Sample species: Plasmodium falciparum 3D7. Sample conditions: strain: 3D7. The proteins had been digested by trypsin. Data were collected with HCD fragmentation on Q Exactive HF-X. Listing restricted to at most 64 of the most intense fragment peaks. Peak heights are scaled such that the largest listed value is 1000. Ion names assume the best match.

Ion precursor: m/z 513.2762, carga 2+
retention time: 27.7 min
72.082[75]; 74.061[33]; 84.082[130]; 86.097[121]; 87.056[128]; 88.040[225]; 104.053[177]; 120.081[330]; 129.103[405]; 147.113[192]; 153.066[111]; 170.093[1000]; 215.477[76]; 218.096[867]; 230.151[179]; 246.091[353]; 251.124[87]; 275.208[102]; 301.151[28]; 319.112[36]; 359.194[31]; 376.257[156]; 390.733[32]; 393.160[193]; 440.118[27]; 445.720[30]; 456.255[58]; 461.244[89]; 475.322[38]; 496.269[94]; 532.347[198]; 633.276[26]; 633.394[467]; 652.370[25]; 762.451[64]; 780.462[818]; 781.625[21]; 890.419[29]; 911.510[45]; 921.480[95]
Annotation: 147.113 = y1, 275.208 = y2, 376.257 = y3, 475.322 = y4, 532.347 = y5, 633.394 = y6, 780.462 = y7, 390.733 = y7 2+, 911.510 = y8, 456.255 = y8 2+, 246.091 = b2, 393.160 = b3, 129.103 = y1-H2O, 762.451 = y7-H2O, 633.276 = b6-NH3, 87.056 = a1, 218.096 = a2, 230.151 = internal-TK, 359.194 = internal-TGVT, 72.082 = Imm-V, 74.061 = Imm-T, 84.082 = Imm-K-NH3, 104.053 = Imm-M, 120.081 = Imm-F
Putative peptide: NMFTGVTKK 99%
Elemental formula: C45H76N12O13S
Theoretical neutral mass: 1024.5376 Da
Intensity explained: 71%
Protein's organism: Plasmodium falciparum